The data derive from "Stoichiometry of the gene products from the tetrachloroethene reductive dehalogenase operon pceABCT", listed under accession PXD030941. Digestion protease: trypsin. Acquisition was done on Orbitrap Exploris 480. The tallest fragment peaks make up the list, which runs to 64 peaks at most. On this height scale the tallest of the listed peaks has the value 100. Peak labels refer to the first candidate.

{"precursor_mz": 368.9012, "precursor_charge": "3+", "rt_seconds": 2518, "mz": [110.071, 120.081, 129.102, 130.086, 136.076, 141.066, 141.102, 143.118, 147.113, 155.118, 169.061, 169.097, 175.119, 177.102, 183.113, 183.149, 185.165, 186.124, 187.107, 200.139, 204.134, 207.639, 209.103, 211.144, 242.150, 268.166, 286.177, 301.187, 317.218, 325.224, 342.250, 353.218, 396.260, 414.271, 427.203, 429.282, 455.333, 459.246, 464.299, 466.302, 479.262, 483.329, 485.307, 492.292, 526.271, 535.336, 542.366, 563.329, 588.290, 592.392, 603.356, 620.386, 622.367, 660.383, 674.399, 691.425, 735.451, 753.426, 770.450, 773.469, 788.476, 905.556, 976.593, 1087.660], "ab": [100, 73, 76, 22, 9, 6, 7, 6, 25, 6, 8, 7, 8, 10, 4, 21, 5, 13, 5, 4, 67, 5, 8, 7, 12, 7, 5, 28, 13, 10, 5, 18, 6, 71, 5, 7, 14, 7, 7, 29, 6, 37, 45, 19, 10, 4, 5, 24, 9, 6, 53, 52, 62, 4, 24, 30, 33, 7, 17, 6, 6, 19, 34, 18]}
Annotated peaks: 147.11 = y1+, 204.13 = y2+, 317.22 = y3+, 414.27 = y4+, 207.64 = y4++, 485.31 = y5+, 622.37 = y6+, 735.45 = y7+, 905.56 = y9+, 976.59 = y10+, 200.14 = b2+, 483.33 = b5+, 620.39 = b6+, 691.43 = b7+, 788.48 = b8+, 129.10 = y1-H2O+, 130.09 = y1-NH3+, 186.12 = y2-H2O+, 187.11 = y2-NH3+, 396.26 = y4-H2O+, 183.11 = b2-NH3+, 120.08 = b3-H2O++, 353.22 = b4-NH3+, 466.30 = b5-NH3+, 603.36 = b6-NH3+, 674.40 = b7-NH3+, 455.33 = a5+, 592.39 = a6+, 141.10 = internal AP-CO, 169.10 = internal AP, 183.15 = internal PI-CO, 209.10 = internal HA, 211.14 = internal PI, 242.15 = internal AGI, 268.17 = internal PIG, 110.07 = H immonium
Call: KAGIIHAPIGK (prob. 0.99)
PTMs: none
Elemental formula: C51H89N15O12
Termini: one end was not made by the enzyme
Order not shown by the fragments: G3-I4